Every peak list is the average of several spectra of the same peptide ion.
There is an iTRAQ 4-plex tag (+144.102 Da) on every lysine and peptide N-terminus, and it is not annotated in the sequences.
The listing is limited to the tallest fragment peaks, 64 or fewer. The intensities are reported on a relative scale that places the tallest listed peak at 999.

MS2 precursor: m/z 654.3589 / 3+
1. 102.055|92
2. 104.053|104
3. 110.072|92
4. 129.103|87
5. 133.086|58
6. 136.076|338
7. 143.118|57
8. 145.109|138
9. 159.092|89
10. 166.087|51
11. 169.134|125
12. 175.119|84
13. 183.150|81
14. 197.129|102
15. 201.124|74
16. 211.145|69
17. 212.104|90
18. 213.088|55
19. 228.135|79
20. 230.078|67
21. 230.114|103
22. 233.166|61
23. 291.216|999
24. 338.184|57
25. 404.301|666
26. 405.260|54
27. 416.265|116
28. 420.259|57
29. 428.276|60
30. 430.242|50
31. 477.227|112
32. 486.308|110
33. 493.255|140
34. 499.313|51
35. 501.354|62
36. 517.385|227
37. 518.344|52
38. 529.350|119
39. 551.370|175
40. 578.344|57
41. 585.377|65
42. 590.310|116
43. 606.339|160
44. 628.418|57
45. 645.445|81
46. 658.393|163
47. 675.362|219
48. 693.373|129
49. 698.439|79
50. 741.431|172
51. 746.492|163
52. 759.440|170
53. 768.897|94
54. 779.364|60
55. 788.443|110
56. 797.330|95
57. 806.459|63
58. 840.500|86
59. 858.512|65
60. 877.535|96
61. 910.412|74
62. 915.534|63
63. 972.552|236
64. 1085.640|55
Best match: FSNLSLLNDDFFLK
Probability: 99%
Alternative assignments: none
Chemical formula: C87[13C]6H141N19[15N]2O25; Share of listed intensity explained: 37%; Residues the ladder does not order: F1-N3, L7-D10
Annotated peaks:
1. 102.055|92 "none"
2. 104.053|104 "none"
3. 110.072|92 "none"
4. 129.103|87 "none"
5. 133.086|58 "none"
6. 136.076|338 "none"
7. 143.118|57 "none"
8. 145.109|138 "intact tag"
9. 159.092|89 "none"
10. 166.087|51 "none"
11. 169.134|125 "none"
12. 175.119|84 "none"
13. 183.150|81 "none"
14. 197.129|102 "none"
15. 201.124|74 "none"
16. 211.145|69 "none"
17. 212.104|90 "none"
18. 213.088|55 "none"
19. 228.135|79 "none"
20. 230.078|67 "none"
21. 230.114|103 "none"
22. 233.166|61 "none"
23. 291.216|999 "y1"
24. 338.184|57 "none"
25. 404.301|666 "y2"
26. 405.260|54 "none"
27. 416.265|116 "none"
28. 420.259|57 "none"
29. 428.276|60 "none"
30. 430.242|50 "none"
31. 477.227|112 "none"
32. 486.308|110 "none"
33. 493.255|140 "b3"
34. 499.313|51 "none"
35. 501.354|62 "none"
36. 517.385|227 "none"
37. 518.344|52 "none"
38. 529.350|119 "none"
39. 551.370|175 "y3"
40. 578.344|57 "a4"
41. 585.377|65 "none"
42. 590.310|116 "none"
43. 606.339|160 "b4"
44. 628.418|57 "none"
45. 645.445|81 "none"
46. 658.393|163 "none"
47. 675.362|219 "b5-H2O"
48. 693.373|129 "b5"
49. 698.439|79 "y4"
50. 741.431|172 "none"
51. 746.492|163 "none"
52. 759.440|170 "none"
53. 768.897|94 "none"
54. 779.364|60 "none"
55. 788.443|110 "b6-H2O"
56. 797.330|95 "none"
57. 806.459|63 "b6"
58. 840.500|86 "none"
59. 858.512|65 "none"
60. 877.535|96 "none"
61. 910.412|74 "none"
62. 915.534|63 "none"
63. 972.552|236 "none"
64. 1085.640|55 "none"

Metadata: The sample was taken from Plasmodium falciparum. Fragmentation = HCD.